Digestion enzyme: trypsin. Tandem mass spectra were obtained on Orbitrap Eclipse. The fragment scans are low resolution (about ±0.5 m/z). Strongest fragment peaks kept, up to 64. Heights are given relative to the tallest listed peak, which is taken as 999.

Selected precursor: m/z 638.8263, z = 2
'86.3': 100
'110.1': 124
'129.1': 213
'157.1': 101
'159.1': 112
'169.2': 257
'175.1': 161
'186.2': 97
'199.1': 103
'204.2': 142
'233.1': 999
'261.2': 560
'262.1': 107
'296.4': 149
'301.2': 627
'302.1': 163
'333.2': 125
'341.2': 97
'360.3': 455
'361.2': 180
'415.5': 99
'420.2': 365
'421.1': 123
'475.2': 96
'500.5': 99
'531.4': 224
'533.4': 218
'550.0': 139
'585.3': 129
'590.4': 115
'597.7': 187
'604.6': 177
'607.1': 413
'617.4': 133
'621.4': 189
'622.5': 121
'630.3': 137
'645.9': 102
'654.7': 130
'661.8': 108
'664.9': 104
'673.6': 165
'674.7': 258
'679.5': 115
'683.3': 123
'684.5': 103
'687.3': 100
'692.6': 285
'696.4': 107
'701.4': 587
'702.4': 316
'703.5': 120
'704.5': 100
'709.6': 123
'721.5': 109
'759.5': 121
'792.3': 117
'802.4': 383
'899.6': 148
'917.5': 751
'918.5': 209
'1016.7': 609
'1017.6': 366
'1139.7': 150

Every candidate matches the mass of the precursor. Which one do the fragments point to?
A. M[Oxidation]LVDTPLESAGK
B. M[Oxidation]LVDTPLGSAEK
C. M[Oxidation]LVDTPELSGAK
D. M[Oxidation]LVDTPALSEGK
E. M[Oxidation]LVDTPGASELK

It's D: M[Oxidation]LVDTPALSEGK.

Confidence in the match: very high, 99%
Fragment ions: 86.3: imm(L/I), 186.2: y2-H2O, 204.2: y2, 233.1: a2, 261.2: b2, 333.2: y3, 360.3: b3, 420.2: y4, 421.1: y4 M+1, 475.2: b4, 533.4: y5, 604.6: y6, 701.4: y7, 702.4: y7 M+1, 802.4: y8, 899.6: y9-H2O, 917.5: y9, 918.5: y9 M+1, 1016.7: y10, 1017.6: y10 M+1